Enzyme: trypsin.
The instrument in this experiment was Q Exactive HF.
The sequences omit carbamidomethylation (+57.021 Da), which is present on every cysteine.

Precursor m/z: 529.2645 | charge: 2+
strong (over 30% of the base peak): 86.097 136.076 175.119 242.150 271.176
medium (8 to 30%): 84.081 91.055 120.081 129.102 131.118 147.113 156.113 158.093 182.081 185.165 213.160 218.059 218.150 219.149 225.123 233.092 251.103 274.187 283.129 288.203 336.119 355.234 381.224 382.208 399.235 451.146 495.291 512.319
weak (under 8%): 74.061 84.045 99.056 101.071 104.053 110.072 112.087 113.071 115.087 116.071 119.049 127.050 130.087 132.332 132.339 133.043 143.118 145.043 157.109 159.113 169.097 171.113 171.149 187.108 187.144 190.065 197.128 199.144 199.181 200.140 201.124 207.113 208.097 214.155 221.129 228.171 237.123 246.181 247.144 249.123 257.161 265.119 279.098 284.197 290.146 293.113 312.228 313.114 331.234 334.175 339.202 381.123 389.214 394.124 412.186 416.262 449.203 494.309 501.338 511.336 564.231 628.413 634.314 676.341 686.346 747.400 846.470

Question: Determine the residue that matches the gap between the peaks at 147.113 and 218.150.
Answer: Difference 71.037, in line with alanine (A) (residue mass 71.037).

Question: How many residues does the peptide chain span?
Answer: 9 residues in total.

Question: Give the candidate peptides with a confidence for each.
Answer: YDDYGIIAK - 99%

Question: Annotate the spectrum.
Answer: imm. Y (136.076) | imm. L/I (86.097) | y1-H2O (129.102) | imm. K-NH3 (84.081) | y1 (147.113) | DYG internal (336.119) | y2 (218.150) | a2 (251.103) | GIIA internal (355.234) | DDYG internal (451.146) | y3 (331.234) | y1-NH3 (130.087) | b2 (279.098) | GII internal (284.197) | b3 (394.124) | y5 (501.338) | YGI internal (334.175) | DYGI internal (449.203) | y2-H2O (200.140) | y2-NH3 (201.124)

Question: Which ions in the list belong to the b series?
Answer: b2 and b3.

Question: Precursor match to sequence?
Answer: Against the calculated m/z of 529.2637, the error is +1.6 ppm.